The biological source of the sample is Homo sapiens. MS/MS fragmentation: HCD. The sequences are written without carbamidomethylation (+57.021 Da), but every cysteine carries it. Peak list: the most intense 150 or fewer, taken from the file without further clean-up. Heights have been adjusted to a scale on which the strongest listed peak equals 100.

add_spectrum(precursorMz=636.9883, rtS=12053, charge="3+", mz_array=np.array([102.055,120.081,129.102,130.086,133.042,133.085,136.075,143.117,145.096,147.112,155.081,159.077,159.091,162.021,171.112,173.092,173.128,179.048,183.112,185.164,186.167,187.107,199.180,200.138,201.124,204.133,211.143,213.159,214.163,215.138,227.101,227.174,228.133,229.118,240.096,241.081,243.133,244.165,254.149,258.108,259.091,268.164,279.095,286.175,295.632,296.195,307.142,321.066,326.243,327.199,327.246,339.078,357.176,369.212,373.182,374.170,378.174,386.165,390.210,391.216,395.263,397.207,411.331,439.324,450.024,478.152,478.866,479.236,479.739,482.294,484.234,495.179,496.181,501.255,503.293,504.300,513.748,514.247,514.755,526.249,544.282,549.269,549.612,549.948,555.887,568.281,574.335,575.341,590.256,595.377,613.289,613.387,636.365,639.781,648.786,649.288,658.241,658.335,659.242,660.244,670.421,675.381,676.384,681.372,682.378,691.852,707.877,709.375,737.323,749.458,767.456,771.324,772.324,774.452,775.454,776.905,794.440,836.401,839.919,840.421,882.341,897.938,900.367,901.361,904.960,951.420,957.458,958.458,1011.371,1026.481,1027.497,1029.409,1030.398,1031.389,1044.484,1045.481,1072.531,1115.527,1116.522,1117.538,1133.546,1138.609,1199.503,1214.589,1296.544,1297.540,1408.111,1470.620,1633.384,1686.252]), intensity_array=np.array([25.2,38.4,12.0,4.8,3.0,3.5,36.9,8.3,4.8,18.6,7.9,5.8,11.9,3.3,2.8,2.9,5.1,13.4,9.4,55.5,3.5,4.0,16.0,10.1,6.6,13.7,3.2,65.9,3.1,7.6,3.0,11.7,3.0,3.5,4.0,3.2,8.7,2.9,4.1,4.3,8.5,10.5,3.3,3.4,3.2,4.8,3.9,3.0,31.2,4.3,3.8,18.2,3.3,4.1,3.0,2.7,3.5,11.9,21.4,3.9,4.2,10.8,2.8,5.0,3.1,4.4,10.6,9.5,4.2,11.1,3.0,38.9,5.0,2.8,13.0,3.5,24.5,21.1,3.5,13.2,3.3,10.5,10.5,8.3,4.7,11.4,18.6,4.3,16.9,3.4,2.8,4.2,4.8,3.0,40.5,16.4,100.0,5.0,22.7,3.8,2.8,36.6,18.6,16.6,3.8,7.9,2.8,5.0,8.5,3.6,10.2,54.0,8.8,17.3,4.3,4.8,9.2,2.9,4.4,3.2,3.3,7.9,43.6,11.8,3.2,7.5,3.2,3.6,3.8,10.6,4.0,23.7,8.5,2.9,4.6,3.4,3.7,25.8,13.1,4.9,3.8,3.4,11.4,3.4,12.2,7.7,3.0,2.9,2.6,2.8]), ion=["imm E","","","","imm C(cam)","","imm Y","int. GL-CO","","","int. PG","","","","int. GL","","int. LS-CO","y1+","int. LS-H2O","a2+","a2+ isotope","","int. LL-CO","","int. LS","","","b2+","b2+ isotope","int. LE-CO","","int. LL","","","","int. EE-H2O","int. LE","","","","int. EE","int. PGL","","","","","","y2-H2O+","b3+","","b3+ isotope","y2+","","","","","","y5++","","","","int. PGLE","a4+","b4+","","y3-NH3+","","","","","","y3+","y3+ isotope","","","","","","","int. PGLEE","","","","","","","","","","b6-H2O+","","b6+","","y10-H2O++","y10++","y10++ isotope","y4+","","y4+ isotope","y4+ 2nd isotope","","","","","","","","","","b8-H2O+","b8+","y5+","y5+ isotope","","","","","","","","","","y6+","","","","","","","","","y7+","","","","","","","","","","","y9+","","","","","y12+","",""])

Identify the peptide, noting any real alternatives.
VLLLSSPGLEELYRCC
Probability: 99%

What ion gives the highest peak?
The ion at m/z 658.241 is y4+, corresponding to the last 4 residues (YRCC), charge 1+.